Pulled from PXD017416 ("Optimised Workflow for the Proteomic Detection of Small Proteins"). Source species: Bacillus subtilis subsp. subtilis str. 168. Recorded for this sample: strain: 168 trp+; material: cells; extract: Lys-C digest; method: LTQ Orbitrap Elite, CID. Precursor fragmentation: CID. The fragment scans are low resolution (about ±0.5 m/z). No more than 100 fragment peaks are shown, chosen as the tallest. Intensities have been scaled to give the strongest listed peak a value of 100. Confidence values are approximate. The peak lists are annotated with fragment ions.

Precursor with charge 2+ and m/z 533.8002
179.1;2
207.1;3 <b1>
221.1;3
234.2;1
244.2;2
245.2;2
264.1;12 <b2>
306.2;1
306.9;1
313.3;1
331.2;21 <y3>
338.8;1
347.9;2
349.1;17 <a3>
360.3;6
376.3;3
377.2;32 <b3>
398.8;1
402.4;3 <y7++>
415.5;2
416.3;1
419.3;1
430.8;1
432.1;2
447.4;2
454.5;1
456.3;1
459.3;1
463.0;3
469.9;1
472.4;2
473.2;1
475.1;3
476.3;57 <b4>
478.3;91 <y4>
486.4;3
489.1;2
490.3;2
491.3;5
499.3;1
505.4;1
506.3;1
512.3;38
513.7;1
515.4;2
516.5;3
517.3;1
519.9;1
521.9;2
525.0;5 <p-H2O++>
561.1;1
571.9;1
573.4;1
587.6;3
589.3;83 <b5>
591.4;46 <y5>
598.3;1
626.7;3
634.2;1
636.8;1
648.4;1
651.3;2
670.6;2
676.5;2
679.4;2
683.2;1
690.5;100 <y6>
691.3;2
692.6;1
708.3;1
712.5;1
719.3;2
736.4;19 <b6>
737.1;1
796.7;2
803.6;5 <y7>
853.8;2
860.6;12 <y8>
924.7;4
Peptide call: [+43.0058]-YGIVLFPSK
Estimated confidence: fairly high
Not ruled out: none found
Chemical formula: C52H79N11O13; Backbone bonds with an ion: 6 of 8; Source protein: Putative phosphoesterase YjcG (yjcG, O31629); Residues the ladder does not order: P7-K9